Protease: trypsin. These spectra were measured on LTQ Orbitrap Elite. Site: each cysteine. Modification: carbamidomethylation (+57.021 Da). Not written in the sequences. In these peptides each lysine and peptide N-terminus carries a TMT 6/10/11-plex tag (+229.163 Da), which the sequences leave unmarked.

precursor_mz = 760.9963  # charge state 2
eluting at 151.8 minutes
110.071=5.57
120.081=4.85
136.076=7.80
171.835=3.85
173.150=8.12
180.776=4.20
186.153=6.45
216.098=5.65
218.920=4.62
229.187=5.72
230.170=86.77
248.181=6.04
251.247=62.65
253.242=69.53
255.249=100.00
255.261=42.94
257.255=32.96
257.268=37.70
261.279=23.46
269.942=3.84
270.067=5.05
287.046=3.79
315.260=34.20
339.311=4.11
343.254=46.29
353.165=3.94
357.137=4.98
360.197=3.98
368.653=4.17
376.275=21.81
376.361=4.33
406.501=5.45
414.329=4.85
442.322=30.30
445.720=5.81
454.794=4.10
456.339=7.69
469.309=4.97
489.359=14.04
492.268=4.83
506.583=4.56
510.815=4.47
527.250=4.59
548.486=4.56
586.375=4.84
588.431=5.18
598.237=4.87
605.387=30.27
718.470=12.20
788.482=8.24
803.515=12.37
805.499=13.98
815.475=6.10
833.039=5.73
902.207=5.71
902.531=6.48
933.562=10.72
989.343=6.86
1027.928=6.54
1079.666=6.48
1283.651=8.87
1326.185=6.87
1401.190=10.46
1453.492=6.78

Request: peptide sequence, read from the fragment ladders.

Precursor m/z = 760.9963, charge = 2+, neutral mass = 1519.978 Da.

y ladder, starting at 19.018 for water plus a proton, read from the C-terminus:
y1 376.275: +357.257 = K(+229.16)
y2 489.359: +113.084 = L/I
y3 588.431: +99.072 = V
y5 803.515: +215.084 = maybe N + T, or Q + S; order not shown
y7 1079.666: +276.151 = maybe L/I + Y; order not shown
MH+ minus the last y ion: 441.32 = maybe L/I + V, after taking off the terminal +229.16; order not shown

b series, read from the N-terminus, beginning at a proton (1.007):
b1 343.254: +342.247 = L/I with the terminal +229.16
b2 442.322: +99.068 = V
b3 605.387: +163.065 = Y
b4 718.470: +113.083 = L/I
b5 805.499: +87.029 = S
b6 933.562: +128.063 = Q
Delta (MH+ - H2O - last b): 569.41 = residues left unassigned

It matches LVYLSQVLK, which is 1519.974 Da by calculation. The mass differences alone cannot distinguish L from I.

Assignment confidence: secure, 99%
Assignments: imm Y at 136.076, tag ion at 230.170, a1 at 315.260, b1 at 343.254, y1 at 376.275, a2 at 414.329, b2 at 442.322, y2 at 489.359, y3 at 588.431, b3 at 605.387, b4 at 718.470, y5 at 803.515, b5 at 805.499, b6 at 933.562, y7 at 1079.666